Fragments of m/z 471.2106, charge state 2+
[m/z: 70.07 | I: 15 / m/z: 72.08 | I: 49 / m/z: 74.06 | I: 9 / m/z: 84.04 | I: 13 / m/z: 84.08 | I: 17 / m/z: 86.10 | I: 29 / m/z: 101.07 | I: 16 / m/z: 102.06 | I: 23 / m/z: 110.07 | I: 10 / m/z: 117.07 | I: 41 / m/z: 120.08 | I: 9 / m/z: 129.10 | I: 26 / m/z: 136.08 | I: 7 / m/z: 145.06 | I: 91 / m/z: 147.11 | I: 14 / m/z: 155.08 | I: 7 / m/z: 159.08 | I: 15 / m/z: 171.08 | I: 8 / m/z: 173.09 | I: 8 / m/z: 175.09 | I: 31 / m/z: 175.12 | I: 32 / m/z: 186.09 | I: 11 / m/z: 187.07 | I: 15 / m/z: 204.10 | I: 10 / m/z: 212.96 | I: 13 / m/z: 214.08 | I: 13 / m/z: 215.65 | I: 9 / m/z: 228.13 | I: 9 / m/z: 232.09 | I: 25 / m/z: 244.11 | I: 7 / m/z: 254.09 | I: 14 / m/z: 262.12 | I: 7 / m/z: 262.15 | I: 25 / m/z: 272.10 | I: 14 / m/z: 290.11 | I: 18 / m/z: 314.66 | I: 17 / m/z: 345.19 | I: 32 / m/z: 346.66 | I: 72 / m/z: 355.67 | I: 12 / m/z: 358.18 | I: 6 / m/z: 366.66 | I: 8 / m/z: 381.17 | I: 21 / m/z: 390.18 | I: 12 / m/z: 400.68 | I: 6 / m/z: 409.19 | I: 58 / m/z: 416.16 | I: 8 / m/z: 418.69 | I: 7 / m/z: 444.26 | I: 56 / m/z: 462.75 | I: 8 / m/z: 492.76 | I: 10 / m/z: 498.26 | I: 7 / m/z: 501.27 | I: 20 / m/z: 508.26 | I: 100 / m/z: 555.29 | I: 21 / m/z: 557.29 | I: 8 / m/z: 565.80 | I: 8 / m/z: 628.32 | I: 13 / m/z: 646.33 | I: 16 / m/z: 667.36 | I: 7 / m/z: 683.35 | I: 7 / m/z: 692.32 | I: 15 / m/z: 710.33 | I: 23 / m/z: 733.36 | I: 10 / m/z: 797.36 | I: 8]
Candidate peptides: {"SGSW(ox)VM(ox)SR": "90%"}
Modified residues: oxidation on W4 and oxidation on M6
Calculated monoisotopic mass: 940.4073 Da
Mass error: -0.7 ppm
Explained intensity: 60%
Cleavages seen: 6 of 7
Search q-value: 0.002
Order taken from the database: S1-G2
Identified fragments: 72.08 -> immonium V; 117.07 -> a2+; 145.06 -> b2+; 175.12 -> y1+; 204.10 -> a3+; 214.08 -> b3-H2O+; 232.09 -> b3+; 262.15 -> y2+; 272.10 -> int. SW(ox)-H2O; 290.11 -> int. SW(ox); 345.19 -> y3-CH4SO+; 346.66 -> y5-H2O++; 355.67 -> y5++; 390.18 -> y6-H2O++; 409.19 -> y3+; 416.16 -> b4-H2O+; 418.69 -> y7-H2O++; 444.26 -> y4-CH4SO+; 508.26 -> y4+; 646.33 -> y5-CH4SO+; 692.32 -> y5-H2O+; 710.33 -> y5+; 733.36 -> y6-CH4SO+; 797.36 -> y6+

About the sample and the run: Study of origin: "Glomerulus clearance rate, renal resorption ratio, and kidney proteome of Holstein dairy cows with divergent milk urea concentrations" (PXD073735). Material from Bos taurus was analysed. Enzymatic digestion was performed using trypsin. Run on Q Exactive HF.